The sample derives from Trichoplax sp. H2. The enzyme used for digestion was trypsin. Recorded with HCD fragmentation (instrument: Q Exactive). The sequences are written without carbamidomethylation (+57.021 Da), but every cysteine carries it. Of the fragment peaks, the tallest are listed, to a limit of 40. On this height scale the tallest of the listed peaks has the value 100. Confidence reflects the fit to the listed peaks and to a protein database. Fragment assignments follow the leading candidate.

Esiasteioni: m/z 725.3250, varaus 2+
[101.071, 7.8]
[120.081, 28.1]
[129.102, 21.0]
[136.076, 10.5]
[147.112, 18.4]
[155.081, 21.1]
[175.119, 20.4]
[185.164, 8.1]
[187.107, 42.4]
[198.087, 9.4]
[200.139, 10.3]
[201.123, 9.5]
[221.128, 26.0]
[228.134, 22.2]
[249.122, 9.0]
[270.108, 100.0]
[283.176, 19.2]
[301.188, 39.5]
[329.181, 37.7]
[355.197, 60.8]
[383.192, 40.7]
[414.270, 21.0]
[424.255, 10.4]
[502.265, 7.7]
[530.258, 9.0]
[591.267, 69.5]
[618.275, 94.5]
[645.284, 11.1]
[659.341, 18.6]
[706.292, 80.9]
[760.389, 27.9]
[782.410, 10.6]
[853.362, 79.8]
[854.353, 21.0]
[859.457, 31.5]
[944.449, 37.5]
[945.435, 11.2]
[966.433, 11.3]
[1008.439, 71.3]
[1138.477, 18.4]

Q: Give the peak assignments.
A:
* 175.119 = y1 +R
* 591.267 = y5
* 706.292 = y6 +N[+0.9840]
* 853.362 = y7 +F
* 966.433 = y8 +I
* 1138.477 = y10 +GD
* 618.275 = y11++ +P
* 187.107 = a2
* 270.108 = int PGD
* 383.192 = int PGDI
* 530.258 = int PGDIF
* 645.284 = int PGDIFN[+0.9840]
* 101.071 = imm. Q
* 120.081 = imm. F

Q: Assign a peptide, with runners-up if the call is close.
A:
  DVPGDIFN[+0.9840]GACQR (99%)

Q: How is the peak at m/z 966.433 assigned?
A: The ion observed at m/z 966.433 is y8. It represents the last 8 residues (IFNGACQR), charge 1+.